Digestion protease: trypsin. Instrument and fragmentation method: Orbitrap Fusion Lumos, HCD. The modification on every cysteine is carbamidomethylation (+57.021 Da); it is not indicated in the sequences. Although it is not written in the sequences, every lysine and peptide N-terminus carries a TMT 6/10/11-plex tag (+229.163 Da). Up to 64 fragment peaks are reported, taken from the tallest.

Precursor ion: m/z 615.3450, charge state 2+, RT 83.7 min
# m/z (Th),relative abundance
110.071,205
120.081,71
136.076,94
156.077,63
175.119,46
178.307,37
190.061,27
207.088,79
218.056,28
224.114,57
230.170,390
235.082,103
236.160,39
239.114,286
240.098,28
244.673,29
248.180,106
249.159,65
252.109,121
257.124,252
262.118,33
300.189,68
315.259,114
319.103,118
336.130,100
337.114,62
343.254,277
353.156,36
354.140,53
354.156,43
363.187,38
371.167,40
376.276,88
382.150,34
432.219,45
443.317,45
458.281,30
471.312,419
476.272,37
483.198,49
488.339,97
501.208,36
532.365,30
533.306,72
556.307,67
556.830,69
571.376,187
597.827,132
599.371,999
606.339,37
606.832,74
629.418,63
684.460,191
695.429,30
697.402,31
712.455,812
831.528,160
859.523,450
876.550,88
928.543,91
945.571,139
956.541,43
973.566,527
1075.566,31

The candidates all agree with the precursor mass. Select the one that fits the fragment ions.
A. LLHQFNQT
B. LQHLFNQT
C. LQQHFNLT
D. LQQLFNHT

It is D, LQQLFNHT. Series b and y, matched ions: 1 for A, 2 for B, 3 for C and 8 for D.

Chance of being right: 99%
Assignments: 257.12 [y2 +HT], 371.17 [y3 +N], 343.25 [b1 +L], 471.31 [b2 +Q], 599.37 [b3 +Q], 712.46 [b4 +L], 859.52 [b5 +F], 973.57 [b6 +N], 239.11 [y2-18], 353.16 [y3-18], 354.14 [y3-17], 501.21 [y4-17], 695.43 [b4-17], 956.54 [b6-17], 315.26 [a1], 443.32 [a2], 571.38 [a3], 684.46 [a4], 831.53 [a5], 945.57 [a6], 606.34 [precursor-18^2], 606.83 [precursor-17^2], 224.11 [int NH-28], 252.11 [int NH], 262.12 [int FN], 110.07 [immonium H], 120.08 [immonium F], 230.17 [intact tag]